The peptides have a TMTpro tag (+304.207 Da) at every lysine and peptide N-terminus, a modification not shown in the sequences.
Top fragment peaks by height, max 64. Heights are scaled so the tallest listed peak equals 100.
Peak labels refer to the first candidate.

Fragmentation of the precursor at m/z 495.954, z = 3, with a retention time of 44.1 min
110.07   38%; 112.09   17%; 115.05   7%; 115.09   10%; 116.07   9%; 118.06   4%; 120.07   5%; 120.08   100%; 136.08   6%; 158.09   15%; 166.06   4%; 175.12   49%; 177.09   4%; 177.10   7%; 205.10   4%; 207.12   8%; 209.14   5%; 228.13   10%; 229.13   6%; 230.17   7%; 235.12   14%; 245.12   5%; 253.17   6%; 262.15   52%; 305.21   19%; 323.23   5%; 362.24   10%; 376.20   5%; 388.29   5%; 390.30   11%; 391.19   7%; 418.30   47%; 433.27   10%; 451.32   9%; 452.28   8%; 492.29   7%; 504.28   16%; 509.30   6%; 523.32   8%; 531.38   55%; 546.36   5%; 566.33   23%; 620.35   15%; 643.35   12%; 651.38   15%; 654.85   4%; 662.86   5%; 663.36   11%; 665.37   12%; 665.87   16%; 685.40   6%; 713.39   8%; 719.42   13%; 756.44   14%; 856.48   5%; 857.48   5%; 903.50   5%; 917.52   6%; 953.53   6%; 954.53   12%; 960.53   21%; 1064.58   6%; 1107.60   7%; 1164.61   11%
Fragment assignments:
y1 +R: 175.12
y2 +S: 262.15
y3 +E: 391.19
y4 +L: 504.28
b1 +G: 362.24
b2 +F: 509.30
b3 +G: 566.33
b4 +F: 713.39
y1-NH3: 158.09
y2-NH3: 245.12
y5-NH3: 643.35
y6-NH3: 756.44
y7-NH3: 903.50
y8-NH3: 960.53
y9-NH3: 1107.60
a4: 685.40
int(FG-CO): 177.10
int(FG): 205.10
R-NH3 immonium: 112.09
F immonium: 120.08
tag ion: 305.21
Match: GFGFIRLESR - 99%
Mods: only the fixed ones
Elemental formula: C62[13C]7H109N17[15N]2O17
Monoisotopic mass: 1484.8424 Da
Intensity explained: 47%
Backbone bonds with an ion: 8 of 9
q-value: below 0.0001
Source protein: Paraspeckle component 1 (PSPC1, Q8WXF1)
Position in protein: 118-127
Protein's organism: Homo sapiens
Precursor neutral mass: 1484.840 Da
Stretches of unproven order: I5-R6

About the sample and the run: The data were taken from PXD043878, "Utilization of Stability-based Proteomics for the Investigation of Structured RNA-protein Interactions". The sample was prepared from Homo sapiens. Sample details: strain: LNCaP; material: nuclear lysate. Proteins were proteolysed with trypsin. Spectra were recorded on Orbitrap Exploris 480 using HCD fragmentation.